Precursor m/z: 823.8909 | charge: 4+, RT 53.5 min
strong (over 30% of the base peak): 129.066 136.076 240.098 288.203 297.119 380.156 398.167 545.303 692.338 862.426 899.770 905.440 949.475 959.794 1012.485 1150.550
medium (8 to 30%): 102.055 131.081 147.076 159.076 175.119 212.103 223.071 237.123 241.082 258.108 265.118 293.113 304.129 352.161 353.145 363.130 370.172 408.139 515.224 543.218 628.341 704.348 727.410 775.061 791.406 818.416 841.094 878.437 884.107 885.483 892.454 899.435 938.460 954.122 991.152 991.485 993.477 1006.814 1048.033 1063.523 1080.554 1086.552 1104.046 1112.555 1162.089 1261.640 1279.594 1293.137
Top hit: EQGTYEDFVEGLRVFDKESNGTVM[Oxidation]GAELR (99%)
Mods: oxidation on M24
Bond coverage: 19 of 28
Protein: Myosin light chain 4 (MYL4, P12829)
Protein positions: 128-156
Measured neutral mass: 3291.534 Da
Ions assigned:
* 175.12 = y1
* 288.20 = y2
* 545.30 = y5
* 692.34 = y6
* 791.41 = y7
* 892.45 = y8
* 949.48 = y9
* 1063.52 = y10
* 1150.55 = y11
* 1279.59 = y12
* 704.35 = y13++
* 1048.03 = y19++
* 1112.56 = y20++
* 1162.09 = y21++
* 775.06 = y21+++
* 1293.14 = y23++
* 862.43 = y23+++
* 905.44 = y24+++
* 959.79 = y25+++
* 993.48 = y26+++
* 1012.49 = y27+++
* 258.11 = b2
* 628.34 = y6-CH4SO
* 727.41 = y7-CH4SO
* 885.48 = y9-CH4SO
* 1086.55 = y11-CH4SO
* 1080.55 = y20-CH4SO++
* 1104.05 = y20-NH3++
* 240.10 = b2-H2O
* 241.08 = b2-NH3
* 297.12 = b3-H2O
* 398.17 = b4-H2O
* 102.06 = a1
* 129.07 = int(GA)
* 131.08 = int(GT-CO)
* 159.08 = int(GT)
* 237.12 = int(TY-CO)
* 265.12 = int(TY)
* 293.11 = int(YE)
* 408.14 = int(YED)
* 136.08 = immonium Y

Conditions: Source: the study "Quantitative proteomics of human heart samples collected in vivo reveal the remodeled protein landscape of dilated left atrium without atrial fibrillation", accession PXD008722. The sample is from Homo sapiens. Enzyme: trypsin. Instrument: Q Exactive, HCD.